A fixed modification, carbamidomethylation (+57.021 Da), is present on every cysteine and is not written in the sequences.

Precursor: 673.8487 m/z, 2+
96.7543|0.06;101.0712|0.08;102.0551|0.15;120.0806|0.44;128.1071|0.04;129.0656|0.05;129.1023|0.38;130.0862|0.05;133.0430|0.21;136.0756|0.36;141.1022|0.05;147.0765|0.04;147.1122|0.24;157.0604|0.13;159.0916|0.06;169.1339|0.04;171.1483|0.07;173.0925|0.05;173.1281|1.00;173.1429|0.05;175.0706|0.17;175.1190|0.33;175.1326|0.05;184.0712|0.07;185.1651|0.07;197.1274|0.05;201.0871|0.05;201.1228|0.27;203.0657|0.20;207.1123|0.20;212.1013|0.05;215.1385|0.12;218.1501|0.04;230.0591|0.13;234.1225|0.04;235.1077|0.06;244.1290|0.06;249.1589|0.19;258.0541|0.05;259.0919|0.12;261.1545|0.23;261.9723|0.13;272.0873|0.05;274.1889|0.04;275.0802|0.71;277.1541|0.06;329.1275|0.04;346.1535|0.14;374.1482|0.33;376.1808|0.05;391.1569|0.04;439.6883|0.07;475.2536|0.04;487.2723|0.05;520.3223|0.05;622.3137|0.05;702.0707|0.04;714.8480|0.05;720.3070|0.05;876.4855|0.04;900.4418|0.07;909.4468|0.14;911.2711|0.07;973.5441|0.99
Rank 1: CNVPLQDFVVR [confident]
Formula: C59H95N17O17S | Mass error: +1.2 ppm | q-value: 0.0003 | Source protein: Aspartyl aminopeptidase (TRIADDRAFT_37272, B3RME0)
Peak labels:
96.7543|0.06 ?;101.0712|0.08 Imm-Q;102.0551|0.15 ?;120.0806|0.44 Imm-F;128.1071|0.04 ?;129.0656|0.05 ?;129.1023|0.38 ?;130.0862|0.05 ?;133.0430|0.21 a1;136.0756|0.36 ?;141.1022|0.05 ?;147.0765|0.04 ?;147.1122|0.24 ?;157.0604|0.13 ?;159.0916|0.06 ?;169.1339|0.04 ?;171.1483|0.07 ?;173.0925|0.05 ?;173.1281|1.00 ?;173.1429|0.05 ?;175.0706|0.17 ?;175.1190|0.33 y1;175.1326|0.05 ?;184.0712|0.07 ?;185.1651|0.07 ?;197.1274|0.05 ?;201.0871|0.05 ?;201.1228|0.27 ?;203.0657|0.20 ?;207.1123|0.20 ?;212.1013|0.05 ?;215.1385|0.12 ?;218.1501|0.04 ?;230.0591|0.13 ?;234.1225|0.04 ?;235.1077|0.06 ?;244.1290|0.06 ?;249.1589|0.19 ?;258.0541|0.05 b2-NH3;259.0919|0.12 ?;261.1545|0.23 ?;261.9723|0.13 ?;272.0873|0.05 ?;274.1889|0.04 y2;275.0802|0.71 b2;277.1541|0.06 ?;329.1275|0.04 ?;346.1535|0.14 a3;374.1482|0.33 b3;376.1808|0.05 ?;391.1569|0.04 internal QDF;439.6883|0.07 ?;475.2536|0.04 ?;487.2723|0.05 y8++;520.3223|0.05 y4;622.3137|0.05 ?;702.0707|0.04 ?;714.8480|0.05 ?;720.3070|0.05 ?;876.4855|0.04 y7;900.4418|0.07 ?;909.4468|0.14 ?;911.2711|0.07 ?;973.5441|0.99 y8

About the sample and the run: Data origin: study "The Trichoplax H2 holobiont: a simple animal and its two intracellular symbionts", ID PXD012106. The sample was obtained from Trichoplax sp. H2. Conditions of this sample: material: whole animals. Digestion: trypsin. Precursors were fragmented using HCD; instrument: Q Exactive.